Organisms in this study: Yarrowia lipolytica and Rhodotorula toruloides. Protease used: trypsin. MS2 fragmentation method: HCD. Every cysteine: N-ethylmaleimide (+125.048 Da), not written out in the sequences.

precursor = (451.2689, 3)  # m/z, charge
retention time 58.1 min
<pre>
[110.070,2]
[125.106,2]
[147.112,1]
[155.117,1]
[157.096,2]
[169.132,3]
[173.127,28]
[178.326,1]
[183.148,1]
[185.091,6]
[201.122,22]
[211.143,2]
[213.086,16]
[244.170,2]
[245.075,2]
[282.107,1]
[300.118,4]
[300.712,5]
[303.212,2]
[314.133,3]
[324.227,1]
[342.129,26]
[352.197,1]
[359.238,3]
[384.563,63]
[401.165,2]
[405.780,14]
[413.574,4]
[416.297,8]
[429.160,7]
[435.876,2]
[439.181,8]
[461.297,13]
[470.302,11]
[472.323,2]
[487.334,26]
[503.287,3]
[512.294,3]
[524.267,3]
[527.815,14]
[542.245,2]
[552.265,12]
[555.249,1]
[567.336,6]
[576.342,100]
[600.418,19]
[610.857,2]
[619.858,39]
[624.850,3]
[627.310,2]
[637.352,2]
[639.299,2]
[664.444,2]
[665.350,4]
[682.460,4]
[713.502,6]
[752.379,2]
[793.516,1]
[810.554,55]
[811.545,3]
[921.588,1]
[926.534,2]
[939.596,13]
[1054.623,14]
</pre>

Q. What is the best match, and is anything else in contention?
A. ISPDEPLLALRK
Confidence: 99%
Runners-up: n/a

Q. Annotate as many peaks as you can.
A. y10^2 at 576.34, y10^3 at 384.56, y7 at 810.55, y11^2 at 619.86, a2 at 173.13, int PDE at 342.13, y4 at 487.33, b2 at 201.12, y5 at 600.42, int PD at 213.09, y9 at 1054.62, y7^2 at 405.78, y9^2 at 527.82, y8-H2O^2 at 461.30, y8 at 939.60, int PDEPL at 552.27, y8^2 at 470.30, int PDEP at 439.18, y3 at 416.30, int SPDE at 429.16, int SP at 185.09, y10-H2O^2 at 567.34, y6 at 713.50, y5^2 at 300.71, int SPD at 300.12, int PDEPLL at 665.35, y11^3 at 413.57, y4^2 at 244.17, int SP-CO at 157.10, int DE at 245.08, y2 at 303.21, y11-H2O^2 at 610.86, b7 at 752.38, b5 at 542.25, int PL at 211.14, b6 at 639.30, int PLLALR at 664.44, y1 at 147.11, int PLL at 324.23, y8-H2O at 921.59, int PL-CO at 183.15, int SPD-H2O at 282.11